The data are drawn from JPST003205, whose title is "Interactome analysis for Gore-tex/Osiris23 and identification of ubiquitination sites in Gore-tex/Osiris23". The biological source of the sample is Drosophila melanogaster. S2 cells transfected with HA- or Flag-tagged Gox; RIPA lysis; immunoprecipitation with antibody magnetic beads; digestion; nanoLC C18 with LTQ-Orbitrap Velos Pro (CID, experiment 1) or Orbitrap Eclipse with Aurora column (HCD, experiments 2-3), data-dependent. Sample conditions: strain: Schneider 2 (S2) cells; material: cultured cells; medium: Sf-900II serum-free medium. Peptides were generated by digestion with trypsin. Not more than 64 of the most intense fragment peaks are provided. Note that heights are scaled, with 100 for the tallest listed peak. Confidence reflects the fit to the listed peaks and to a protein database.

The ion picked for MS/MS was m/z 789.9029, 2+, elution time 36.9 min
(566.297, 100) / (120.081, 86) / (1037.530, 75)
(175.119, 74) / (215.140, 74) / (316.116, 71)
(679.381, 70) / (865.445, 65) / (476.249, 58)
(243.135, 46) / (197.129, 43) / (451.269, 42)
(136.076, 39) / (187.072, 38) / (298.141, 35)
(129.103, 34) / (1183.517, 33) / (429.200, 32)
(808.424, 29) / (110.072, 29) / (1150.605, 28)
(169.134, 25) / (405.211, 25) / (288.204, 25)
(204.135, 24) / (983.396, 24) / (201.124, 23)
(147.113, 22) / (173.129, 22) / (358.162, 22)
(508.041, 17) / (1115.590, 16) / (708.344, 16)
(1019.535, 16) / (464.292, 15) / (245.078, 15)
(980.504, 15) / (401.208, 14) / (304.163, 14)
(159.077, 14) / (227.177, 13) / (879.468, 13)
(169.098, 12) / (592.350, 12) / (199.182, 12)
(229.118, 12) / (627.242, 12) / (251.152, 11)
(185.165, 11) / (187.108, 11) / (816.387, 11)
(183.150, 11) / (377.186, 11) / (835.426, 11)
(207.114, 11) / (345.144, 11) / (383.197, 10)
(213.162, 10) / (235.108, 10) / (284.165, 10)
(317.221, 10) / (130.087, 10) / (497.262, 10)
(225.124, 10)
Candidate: ADELLGTASEQFLGK
ID confidence: 0.98
Molecular formula: C69H111N17O25
Error: -1.6 ppm
Intensity explained: 35%
Bond coverage: 12 of 14
From protein: Flotillin-2 (Flo2, O61492)
Protein positions: 93-107
Taxon: Drosophila melanogaster
Precursor neutral mass: 1577.791 Da
Peak identities: 120.081 is F immonium, 1037.530 is y10, 316.116 is b3, 187.072 is b2, 129.103 is y1-H2O, 429.200 is b4, 808.424 is y7, 1150.605 is y11, 204.135 is y2, 147.113 is y1, 358.162 is internal DEL, 1019.535 is y10-H2O, 464.292 is y4, 980.504 is y9, 401.208 is a4, 159.077 is a2, 879.468 is y8, 592.350 is y5, 187.108 is y2-NH3, 345.144 is internal SEQ, 317.221 is y3, 130.087 is y1-NH3